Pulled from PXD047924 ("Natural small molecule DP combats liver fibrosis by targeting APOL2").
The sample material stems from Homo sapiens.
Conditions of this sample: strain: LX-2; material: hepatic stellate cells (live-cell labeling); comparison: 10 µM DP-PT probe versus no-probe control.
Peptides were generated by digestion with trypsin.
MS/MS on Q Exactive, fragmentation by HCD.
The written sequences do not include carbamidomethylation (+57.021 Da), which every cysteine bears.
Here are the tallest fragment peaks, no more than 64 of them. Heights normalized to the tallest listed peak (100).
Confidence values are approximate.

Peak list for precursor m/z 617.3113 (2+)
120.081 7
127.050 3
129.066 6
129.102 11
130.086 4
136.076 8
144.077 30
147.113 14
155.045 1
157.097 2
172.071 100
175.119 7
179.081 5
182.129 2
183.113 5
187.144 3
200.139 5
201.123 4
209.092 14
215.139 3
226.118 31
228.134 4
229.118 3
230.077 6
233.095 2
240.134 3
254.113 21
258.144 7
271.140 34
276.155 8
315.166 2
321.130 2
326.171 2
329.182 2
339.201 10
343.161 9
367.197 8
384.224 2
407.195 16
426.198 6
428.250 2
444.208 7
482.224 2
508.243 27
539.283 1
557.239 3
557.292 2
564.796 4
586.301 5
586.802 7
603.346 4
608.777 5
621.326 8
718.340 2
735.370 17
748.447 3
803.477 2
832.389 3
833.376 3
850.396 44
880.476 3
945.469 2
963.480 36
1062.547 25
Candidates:
- [Carbamyl]-QVLDNLTMEK (confidence 0.75)
Observed mass: 1232.608 Da
Peak assignments:
ion	m/z
y_1+	147.11
y_2+	276.16
y_3+	407.20
y_4+	508.24
y_5+	621.33
y_6+	735.37
y_7+	850.40
y_8+	963.48
y_9+	1062.55
b_1+	172.07
b_2+	271.14
b_3+	384.22
y_1-H2O+	129.10
y_1-NH3+	130.09
y_2-H2O+	258.14
y_6-NH3+	718.34
y_7-H2O+	832.39
y_7-NH3+	833.38
y_8-H2O+	945.47
b_2-NH3+	254.11
b_3-NH3+	367.20
b_4-NH3+	482.22
a_1+	144.08
LT-CO internal	187.14
NL-CO internal	200.14
LD-CO internal	201.12
LT internal	215.14
NL internal	228.13
LD internal	229.12
DN internal	230.08
TM internal	233.10
NLT internal	329.18
LDN internal	343.16
DNLT internal	444.21